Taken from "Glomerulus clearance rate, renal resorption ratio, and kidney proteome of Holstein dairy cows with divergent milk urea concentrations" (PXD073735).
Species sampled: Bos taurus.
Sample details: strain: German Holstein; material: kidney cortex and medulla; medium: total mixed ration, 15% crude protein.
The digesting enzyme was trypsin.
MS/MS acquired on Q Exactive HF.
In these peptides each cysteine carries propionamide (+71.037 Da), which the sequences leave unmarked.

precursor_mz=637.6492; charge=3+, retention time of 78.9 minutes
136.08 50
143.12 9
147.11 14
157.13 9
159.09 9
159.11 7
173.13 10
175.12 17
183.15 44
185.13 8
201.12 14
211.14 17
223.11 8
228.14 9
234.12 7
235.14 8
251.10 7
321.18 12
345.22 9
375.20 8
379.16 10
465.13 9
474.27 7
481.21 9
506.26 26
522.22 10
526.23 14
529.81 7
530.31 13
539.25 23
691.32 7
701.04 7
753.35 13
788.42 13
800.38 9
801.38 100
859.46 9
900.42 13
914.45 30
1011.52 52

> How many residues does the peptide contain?
15 residues.

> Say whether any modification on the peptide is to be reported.
Yes, the peptide carries dioxidation on W12.

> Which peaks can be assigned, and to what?
801.38 y6; 1011.52 y8; 136.08 Imm-Y; 183.15 internal-PI-28; 914.45 y7; 506.26 y8^2; 539.25 y4; 211.14 internal-PI; 147.11 y1; 526.23 b4; 753.35 b6; 900.42 b7; 321.18 y3; 522.22 y4-17; 379.16 b3; 228.14 internal-IN; 481.21 internal-YVW[+31.9898]; 159.09 Imm-W; 223.11 a2; 375.20 internal-FIN; 251.10 b2

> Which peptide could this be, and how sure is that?
- YSQFINFPIYVW[+31.9898]SSK: 90%